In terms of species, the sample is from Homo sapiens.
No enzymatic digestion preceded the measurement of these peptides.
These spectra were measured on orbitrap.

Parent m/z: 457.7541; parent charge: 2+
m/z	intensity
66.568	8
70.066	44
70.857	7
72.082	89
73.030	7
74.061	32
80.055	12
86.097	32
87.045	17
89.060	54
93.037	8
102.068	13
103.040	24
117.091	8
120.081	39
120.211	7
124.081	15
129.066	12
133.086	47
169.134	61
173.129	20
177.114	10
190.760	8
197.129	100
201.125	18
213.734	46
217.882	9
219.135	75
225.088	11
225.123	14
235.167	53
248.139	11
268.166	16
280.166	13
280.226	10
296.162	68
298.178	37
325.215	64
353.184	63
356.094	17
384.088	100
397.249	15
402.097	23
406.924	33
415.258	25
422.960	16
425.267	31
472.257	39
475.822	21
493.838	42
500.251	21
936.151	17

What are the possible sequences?
[Gln->pyro-Glu]-QLAGFPVTV
Estimated confidence: 0.99

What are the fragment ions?
ion	m/z
P immonium	70.07
V immonium	72.08
T immonium	74.06
L/I immonium	86.10
F immonium	120.08
a2	197.13
y2-H2O	201.13
y2	219.14
b2	225.12
a3	268.17
internal PVT-H2O	280.17
b3	296.16
internal PVT	298.18
b4	353.18
y4-H2O	397.25
y4	415.26
a5	472.26
b5	500.25

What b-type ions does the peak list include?
b2, b3, b4 and b5.

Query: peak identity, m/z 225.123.
The m/z 225.123 peak is b2, meaning the first 2 residues (QL), charge 1+.

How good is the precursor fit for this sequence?
Referenced to the computed m/z of 457.7527, the error is +3.0 ppm.

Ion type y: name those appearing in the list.
y2 and y4.